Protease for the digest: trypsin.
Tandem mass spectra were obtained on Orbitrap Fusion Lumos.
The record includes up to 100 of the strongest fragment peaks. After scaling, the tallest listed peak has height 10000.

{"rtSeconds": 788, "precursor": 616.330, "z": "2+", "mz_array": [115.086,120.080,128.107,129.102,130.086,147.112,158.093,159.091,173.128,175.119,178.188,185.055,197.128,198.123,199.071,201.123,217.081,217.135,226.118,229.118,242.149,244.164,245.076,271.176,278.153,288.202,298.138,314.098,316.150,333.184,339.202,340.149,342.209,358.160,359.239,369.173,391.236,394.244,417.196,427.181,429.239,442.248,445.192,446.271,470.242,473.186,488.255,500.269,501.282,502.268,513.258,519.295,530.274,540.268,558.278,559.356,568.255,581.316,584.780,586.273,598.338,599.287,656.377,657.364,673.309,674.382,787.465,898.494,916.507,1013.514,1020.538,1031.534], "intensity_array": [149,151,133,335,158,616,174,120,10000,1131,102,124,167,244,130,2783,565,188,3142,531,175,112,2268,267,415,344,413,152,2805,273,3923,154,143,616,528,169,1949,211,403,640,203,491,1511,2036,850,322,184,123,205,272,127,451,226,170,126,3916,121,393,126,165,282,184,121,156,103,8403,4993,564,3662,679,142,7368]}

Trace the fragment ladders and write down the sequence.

A precursor at m/z 616.330 with charge 2+ means a neutral mass of 1230.645 Da.

Take water plus a proton (19.018) as the start and read the y series from the C-terminus:
y1 175.119: +156.101 = R
y2 288.202: +113.083 = L/I
y3 359.239: +71.037 = A
y4 446.271: +87.032 = S
y5 559.356: +113.085 = L/I
y6 674.382: +115.026 = D
y7 787.465: +113.083 = L/I
y8 916.507: +129.042 = E
y9 1031.534: +115.027 = D
From the final y ion to the full peptide (MH+): 200.12 = a gap, perhaps L/I + S, or T + V

Start at 1.007 (a proton) and follow the b series from the N-terminus:
b2 201.123: +200.116 = a gap, perhaps L/I + S, or T + V
b3 316.150: +115.027 = D
b4 445.192: +129.042 = E
b5 558.278: +113.086 = L/I
b6 673.309: +115.031 = D

So far the sequence reads [200.116 Da]DELDLSALR, with masses in place of the unread parts. I and L are not distinguished.

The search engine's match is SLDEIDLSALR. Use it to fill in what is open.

200.116: SL, 200.116 by calculation
Total: 1230.646 Da calculated, 1230.645 Da from the precursor.

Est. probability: 0.99
Annotated peaks:
| m/z | ion |
|---|---|
| 158.093 | y1-NH3 |
| 173.128 | a2 |
| 175.119 | y1 |
| 201.123 | b2 |
| 217.081 | int. DE-CO |
| 229.118 | int. LD |
| 245.076 | int. DE |
| 271.176 | y2-NH3 |
| 288.202 | y2 |
| 298.138 | b3-H2O |
| 316.150 | b3 |
| 340.149 | int. LDE-H2O |
| 342.209 | y3-NH3 |
| 358.160 | int. LDE |
| 359.239 | y3 |
| 417.196 | a4 |
| 427.181 | b4-H2O |
| 445.192 | b4 |
| 446.271 | y4 |
| 473.186 | int. DEID |
| 540.268 | b5-H2O |
| 558.278 | b5 |
| 559.356 | y5 |
| 656.377 | y6-H2O |
| 673.309 | b6 |
| 674.382 | y6 |
| 787.465 | y7 |
| 898.494 | y8-H2O |
| 916.507 | y8 |
| 1031.534 | y9 |